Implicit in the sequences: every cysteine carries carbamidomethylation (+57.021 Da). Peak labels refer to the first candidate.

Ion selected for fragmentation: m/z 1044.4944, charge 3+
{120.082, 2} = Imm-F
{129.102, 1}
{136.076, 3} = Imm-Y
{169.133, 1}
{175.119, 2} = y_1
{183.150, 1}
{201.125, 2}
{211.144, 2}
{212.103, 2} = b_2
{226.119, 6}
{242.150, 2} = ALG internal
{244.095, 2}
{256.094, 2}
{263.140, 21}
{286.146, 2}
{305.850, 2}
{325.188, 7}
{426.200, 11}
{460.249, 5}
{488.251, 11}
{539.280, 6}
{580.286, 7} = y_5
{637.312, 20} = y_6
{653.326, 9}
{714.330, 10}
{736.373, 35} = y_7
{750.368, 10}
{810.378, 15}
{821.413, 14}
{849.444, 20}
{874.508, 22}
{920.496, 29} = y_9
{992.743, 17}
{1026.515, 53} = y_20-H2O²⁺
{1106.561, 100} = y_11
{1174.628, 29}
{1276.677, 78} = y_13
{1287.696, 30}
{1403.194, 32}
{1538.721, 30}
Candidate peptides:
1. NPFSDEKDEM[Oxidation]YGELALGLGEAIVGNYAGR: 90%
Modified residues: oxidation on M10
Elemental formula: C136H207N35O48S
Precursor error: +1.9 ppm
Explained intensity: 51%
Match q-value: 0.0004
Observed mass: 3130.461 Da
Order not fixed by the main ion series: N1-P2, F3-L16, G17-L18, G19-E20, A21-I22, N25-G28

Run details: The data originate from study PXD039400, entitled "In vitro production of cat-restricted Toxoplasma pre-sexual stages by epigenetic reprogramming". Species in the dataset: Homo sapiens and Toxoplasma gondii RH. Sample details: strain: RH AP2XII-1 mAID / AP2XI-2 mAID; material: infected human foreskin fibroblast cells; genotype: AP2XII-1 and AP2XI-2 conditional double knockdown (auxin-inducible degron); treatment: indole-3-acetic acid (AP2 depletion); time: 48 h; medium: DMEM with 10% fetal bovine serum. Digestion was done with trypsin. Measurements were performed with Q Exactive HF as the instrument.